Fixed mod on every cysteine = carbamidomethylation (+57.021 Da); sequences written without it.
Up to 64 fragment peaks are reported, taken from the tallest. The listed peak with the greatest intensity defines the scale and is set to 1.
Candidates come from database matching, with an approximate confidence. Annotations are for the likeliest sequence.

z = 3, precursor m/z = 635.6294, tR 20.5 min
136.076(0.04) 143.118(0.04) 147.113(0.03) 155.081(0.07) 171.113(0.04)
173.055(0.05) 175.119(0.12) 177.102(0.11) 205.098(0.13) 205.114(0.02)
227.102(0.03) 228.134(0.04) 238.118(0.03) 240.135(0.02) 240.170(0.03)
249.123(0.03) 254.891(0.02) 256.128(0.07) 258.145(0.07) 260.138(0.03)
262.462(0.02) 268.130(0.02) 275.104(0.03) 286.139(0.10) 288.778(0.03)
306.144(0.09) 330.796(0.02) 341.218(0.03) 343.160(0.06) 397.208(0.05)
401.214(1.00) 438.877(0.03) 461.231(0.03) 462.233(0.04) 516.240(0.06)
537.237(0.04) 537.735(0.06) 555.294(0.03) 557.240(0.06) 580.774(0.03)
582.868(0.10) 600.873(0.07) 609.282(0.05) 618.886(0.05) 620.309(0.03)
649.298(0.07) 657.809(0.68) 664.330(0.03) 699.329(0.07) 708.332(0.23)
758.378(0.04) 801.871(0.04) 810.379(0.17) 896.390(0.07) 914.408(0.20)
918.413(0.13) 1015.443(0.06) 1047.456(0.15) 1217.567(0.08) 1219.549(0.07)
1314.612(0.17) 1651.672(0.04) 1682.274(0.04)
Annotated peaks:
143.12 int GI-CO
155.08 int PG
171.11 int GI
173.06 b2
175.12 y1
177.10 int GF-CO
205.10 int GF
227.10 int PE
228.13 int GIG
238.12 int TPG-H2O
249.12 int FT
256.13 int TPG
258.15 a3
268.13 b3-H2O
286.14 b3
306.14 int GFT
343.16 b4
397.21 int PGIE
401.21 y3
516.24 y4
557.24 int PGIEC
580.77 y9²⁺
609.28 y10²⁺
649.30 y11-NH3²⁺
657.81 y11²⁺
699.33 y12-H2O²⁺
708.33 y12²⁺
758.38 y6
801.87 y14-NH3²⁺
810.38 y14²⁺
918.41 y7
1047.46 y8
1217.57 y10
1314.61 y11
Matches:
1. DGIGFTPGIECNKDPER - confident
Mods: only the fixed ones
Monoisotopic mass: 1903.8734 Da
Matched intensity: 76%
Bond coverage: 13 of 16
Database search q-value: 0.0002
Source protein: F7A19.32 protein (At1g14220, Q9XI64)
Location: 174-190
Precursor neutral mass: 1903.866 Da
Order not fixed by the main ion series: D1-G2, N12-K13, P15-E16

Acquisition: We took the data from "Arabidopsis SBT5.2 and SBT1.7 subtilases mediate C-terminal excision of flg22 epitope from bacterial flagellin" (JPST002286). Experimental condition: organism: Arabidopsis thaliana; strain: Columbia; material: native 2D gel piece of submerged culture medium; genotype: wild type; medium: B5 liquid medium with 1% sucrose; extract: in-gel Lys-C/trypsin digest. Peptides were generated by digestion with trypsin. These are HCD spectra acquired on Q Exactive.